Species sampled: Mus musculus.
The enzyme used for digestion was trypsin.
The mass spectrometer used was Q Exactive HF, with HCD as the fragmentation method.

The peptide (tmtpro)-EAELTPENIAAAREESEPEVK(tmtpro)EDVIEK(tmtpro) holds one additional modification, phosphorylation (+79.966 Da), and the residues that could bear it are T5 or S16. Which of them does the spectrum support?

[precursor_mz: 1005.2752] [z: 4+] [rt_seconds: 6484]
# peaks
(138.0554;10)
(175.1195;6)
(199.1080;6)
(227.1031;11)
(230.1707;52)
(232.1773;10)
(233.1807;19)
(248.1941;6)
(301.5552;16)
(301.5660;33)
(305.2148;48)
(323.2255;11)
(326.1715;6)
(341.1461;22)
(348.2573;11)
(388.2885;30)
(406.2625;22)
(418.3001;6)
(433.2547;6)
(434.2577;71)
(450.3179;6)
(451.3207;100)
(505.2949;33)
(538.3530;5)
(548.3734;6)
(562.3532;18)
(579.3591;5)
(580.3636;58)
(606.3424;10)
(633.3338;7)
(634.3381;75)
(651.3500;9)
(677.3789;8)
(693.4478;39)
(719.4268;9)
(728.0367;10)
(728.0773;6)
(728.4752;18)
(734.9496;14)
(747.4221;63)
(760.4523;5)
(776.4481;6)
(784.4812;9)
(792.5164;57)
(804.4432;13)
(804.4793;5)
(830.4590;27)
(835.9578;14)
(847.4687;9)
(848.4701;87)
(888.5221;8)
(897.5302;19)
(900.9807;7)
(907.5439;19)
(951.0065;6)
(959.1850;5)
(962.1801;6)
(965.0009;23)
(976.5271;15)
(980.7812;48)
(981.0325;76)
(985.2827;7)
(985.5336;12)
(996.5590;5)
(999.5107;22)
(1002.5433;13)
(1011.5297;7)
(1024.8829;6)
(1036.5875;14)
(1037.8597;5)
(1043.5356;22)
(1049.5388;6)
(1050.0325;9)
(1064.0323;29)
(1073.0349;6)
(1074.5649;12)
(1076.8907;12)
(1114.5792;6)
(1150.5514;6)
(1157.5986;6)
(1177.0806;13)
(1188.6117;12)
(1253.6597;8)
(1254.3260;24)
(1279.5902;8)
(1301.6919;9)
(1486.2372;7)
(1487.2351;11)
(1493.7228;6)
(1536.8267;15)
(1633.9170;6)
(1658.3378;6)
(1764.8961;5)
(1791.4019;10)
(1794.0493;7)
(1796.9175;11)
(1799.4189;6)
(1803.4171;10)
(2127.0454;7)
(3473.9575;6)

The modification is located at S16, i.e. (tmtpro)-EAELTPENIAAAREES(ph)EPEVK(tmtpro)EDVIEK(tmtpro). Evidence: b13++ at 835.9578, b5+ at 848.4701 and b15++ at 965.0009. Fits S16. Does not fit T5.

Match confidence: confident
Fragment annotation: y1+ = 451.3207, b5+ = 848.4701, parent-H3PO4++++ isotope = 981.0325, b3+ = 634.3381, b1+ = 434.2577, b4+ = 747.4221, y2+ = 580.3636, y4+ = 792.5164, parent-H3PO4++++ = 980.7812, whole tag = 305.2148, y3+ = 693.4478, b2+ = 505.2949, b17-H3PO4++ = 1064.0323, b5-H2O+ = 830.4590, b15++ = 965.0009, internal PEN = 341.1461, a1+ = 406.2625, b16-H3PO4++ = 999.5107, y5+ = 907.5439, y10++ = 897.5302, y2-H2O+ = 562.3532, y22-H3PO4++ = 1536.8267, y6+ = 1036.5875, b13++ = 835.9578, y7++ = 734.9496, b19-H3PO4++ = 1177.0806, internal PEVK(tmtpro)ED = 1002.5433, b8+ = 1188.6117, b7+ = 1074.5649, internal PE = 227.1031, a3+ = 606.3424, a4+ = 719.4268, b9+ = 1301.6919, y8++ = 784.4812, internal K(tmtpro)ED = 677.3789, y10-H2O++ = 888.5221, b17-H3PO4+ = 2127.0454, y10+ = 1794.0493, internal VK(tmtpro)ED = 776.4481, internal PEV = 326.1715, internal TP = 199.1080, b22+++ = 1037.8597, y12-H3PO4++ = 996.5590